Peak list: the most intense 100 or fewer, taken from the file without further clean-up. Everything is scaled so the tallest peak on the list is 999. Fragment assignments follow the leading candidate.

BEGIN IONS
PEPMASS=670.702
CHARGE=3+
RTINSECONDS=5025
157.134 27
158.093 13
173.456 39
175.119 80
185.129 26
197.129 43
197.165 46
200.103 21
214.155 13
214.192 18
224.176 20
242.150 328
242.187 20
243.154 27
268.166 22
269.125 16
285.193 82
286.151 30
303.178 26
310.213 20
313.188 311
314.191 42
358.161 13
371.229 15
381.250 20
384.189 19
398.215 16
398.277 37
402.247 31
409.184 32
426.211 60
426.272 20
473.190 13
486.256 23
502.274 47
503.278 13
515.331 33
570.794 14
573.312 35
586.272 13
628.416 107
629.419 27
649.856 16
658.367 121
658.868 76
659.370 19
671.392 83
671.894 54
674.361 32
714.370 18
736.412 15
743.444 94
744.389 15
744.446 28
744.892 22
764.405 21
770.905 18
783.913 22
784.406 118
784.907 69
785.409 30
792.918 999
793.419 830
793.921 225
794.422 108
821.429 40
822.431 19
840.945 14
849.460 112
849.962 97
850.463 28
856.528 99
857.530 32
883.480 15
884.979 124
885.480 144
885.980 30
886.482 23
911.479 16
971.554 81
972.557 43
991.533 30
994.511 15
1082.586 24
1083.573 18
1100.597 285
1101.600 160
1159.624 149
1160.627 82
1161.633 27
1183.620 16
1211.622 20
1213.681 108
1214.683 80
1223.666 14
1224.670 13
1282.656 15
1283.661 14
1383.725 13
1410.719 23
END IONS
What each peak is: 175.119 = y1, 303.178 = y2, 502.274 = y5, 573.312 = y6, 674.361 = y7, 821.429 = y8, 991.533 = y10, 1159.624 = y12, 658.367 = y13²⁺, 744.389 = y15²⁺, 792.918 = y16²⁺, 849.460 = y17²⁺, 884.979 = y18²⁺, 242.150 = b3, 313.188 = b4, 426.272 = b5, 158.093 = y1-NH3, 286.151 = y2-NH3, 649.856 = y13-NH3²⁺, 783.913 = y16-H2O²⁺, 784.406 = y16-NH3²⁺, 840.945 = y17-NH3²⁺, 214.155 = a3, 285.193 = a4, 398.277 = a5, 157.134 = internal AI-CO, 185.129 = internal AI, 200.103 = internal AQ, 268.166 = internal IPG, 426.211 = internal PGDR, 243.154 = b3 isotope, 314.191 = b4 isotope, 503.278 = y5 isotope, 658.868 = y13²⁺ isotope, 659.370 = y13²⁺ 2nd isotope, 744.892 = y15²⁺ isotope, 784.907 = y16-NH3²⁺ isotope, 785.409 = y16-NH3²⁺ 2nd isotope, 793.419 = y16²⁺ isotope, 793.921 = y16²⁺ 2nd isotope, 794.422 = y16²⁺ 3rd isotope, 822.431 = y8 isotope, 849.962 = y17²⁺ isotope, 850.463 = y17²⁺ 2nd isotope, 885.480 = y18²⁺ isotope, 885.980 = y18²⁺ 2nd isotope, 886.482 = y18²⁺ 3rd isotope, 1160.627 = y12 isotope, 1161.633 = y12 2nd isotope
Putative peptide: GAIAIPGDRPAGIFTAGAAQR (firm, 99%)
Mods: none
Share of listed intensity explained: 71%
Cleavages seen: 13 of 20
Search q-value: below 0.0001
Protein's organism: Fusobacterium nucleatum
Precursor neutral mass: 2009.084 Da
Likely co-fragmented peptide: KIEDIDLIVAGR, 2+, precursor 671.39. Ions: 242.187 = b2, 371.229 = b3, 402.247 = y4, 486.256 = b4, 515.331 = y5, 628.416 = y6, 714.370 = b6, 743.444 = y7, 856.528 = y8, 971.554 = y9, 1100.597 = y10, 1213.681 = y11

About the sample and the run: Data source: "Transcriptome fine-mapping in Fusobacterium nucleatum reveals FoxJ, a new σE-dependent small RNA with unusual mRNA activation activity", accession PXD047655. The sample was sourced from Fusobacterium nucleatum subsp. nucleatum ATCC 23726. Sample conditions: strain: ATCC 23726; material: cells; genome: NZ_CP028109.1. Digested with trypsin. Tandem mass spectra were obtained on Orbitrap Fusion by means of HCD fragmentation.